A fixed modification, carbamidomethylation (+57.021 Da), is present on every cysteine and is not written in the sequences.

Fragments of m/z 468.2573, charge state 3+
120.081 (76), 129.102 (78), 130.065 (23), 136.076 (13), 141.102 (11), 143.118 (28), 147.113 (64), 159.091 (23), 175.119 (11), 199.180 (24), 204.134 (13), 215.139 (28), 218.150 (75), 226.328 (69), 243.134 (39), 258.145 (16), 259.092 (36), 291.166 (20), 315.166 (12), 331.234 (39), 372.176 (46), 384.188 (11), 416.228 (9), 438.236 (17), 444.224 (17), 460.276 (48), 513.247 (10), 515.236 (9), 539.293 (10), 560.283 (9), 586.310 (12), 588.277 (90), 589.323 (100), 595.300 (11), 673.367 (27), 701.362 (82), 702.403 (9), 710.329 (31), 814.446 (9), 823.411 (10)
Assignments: 129.102 [y1-H2O]; 147.113 [y1]; 159.091 [Imm-W]; 215.139 [int(LE-CO)]; 218.150 [y2]; 243.134 [int(LE)]; 258.145 [b2]; 259.092 [int(EE)]; 331.234 [y3]; 372.176 [int(LEE)]; 416.228 [a3]; 444.224 [b3]; 460.276 [y4]; 513.247 [b4-H2O]; 560.283 [a5]; 588.277 [b5]; 589.323 [y5]; 673.367 [a6]; 701.362 [b6]; 702.403 [y6]; 814.446 [b7]
Best match: KEWSGLLEELAK
Match probability: 99%
Chemical formula: C64H103N15O20
Calculated monoisotopic mass: 1401.7504 Da
Precursor error: -0.2 ppm
Explained intensity: 68%
Bond coverage: 9 of 11
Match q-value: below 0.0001
From protein: ATP-dependent 6-phosphofructokinase, platelet type (Pfkp, P47860)
Species: Rattus norvegicus
Residues whose order the peaks leave open: K1-E2, S4-G5

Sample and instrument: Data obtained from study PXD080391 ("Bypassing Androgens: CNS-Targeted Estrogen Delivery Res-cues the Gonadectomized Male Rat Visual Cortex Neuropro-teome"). The sample derives from Rattus norvegicus. The sample: strain: Brown Norway; material: visual cortex; treatment: orchiectomy. The protein sample was treated with trypsin for digestion. Instrument used: Orbitrap Exploris 480.